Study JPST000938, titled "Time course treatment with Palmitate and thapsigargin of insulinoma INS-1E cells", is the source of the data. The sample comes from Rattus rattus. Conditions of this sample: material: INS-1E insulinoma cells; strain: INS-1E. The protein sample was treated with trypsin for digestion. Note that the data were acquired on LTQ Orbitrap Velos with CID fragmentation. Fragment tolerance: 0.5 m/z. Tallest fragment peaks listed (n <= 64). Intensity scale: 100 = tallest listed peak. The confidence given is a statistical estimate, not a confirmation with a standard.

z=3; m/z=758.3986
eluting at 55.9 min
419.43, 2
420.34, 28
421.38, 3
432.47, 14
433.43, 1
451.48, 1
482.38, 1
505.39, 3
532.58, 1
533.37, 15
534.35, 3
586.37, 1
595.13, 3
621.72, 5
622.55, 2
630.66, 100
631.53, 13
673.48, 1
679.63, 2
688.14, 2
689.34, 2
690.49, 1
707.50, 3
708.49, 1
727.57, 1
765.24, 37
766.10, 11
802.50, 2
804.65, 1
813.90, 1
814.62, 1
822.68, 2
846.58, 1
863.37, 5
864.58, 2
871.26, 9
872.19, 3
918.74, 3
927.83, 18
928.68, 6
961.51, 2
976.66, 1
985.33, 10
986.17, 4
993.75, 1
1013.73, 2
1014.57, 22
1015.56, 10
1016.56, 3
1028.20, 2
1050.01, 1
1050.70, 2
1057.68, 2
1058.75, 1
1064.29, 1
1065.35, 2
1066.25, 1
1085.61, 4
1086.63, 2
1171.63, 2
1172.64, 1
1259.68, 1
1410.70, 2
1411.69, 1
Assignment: (+304.21)-DLPDGPDAPIDRQQYLR, almost certain
Formula: C92[13C]7H157N28[15N]O32; Precursor mass error: -0.7 ppm; Matched intensity: 73%; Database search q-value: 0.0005; From protein: Synaptosomal-associated protein 29 (Snap29, F7FPA1); Observed mass: 2272.174 Da; Stretches of unproven order: G5-D7, P9-D11, Q13-R17
Annotation: 420.34 is b1 | 421.38 is b1 isotope | 432.47 is y6^2+ | 505.39 is a2 | 533.37 is b2 | 595.13 is y9^2+ | 630.66 is y10^2+ | 707.50 is y5 | 708.49 is y5 isotope | 765.24 is y13^2+ | 822.68 is y14^2+ | 871.26 is y15^2+ | 927.83 is y16^2+ | 961.51 is y7-NH3 | 985.33 is b15-NH3^2+ | 1014.57 is b7 | 1015.56 is b7 isotope | 1085.61 is b8 | 1086.63 is b8 isotope | 1410.70 is b11 | 1411.69 is b11 isotope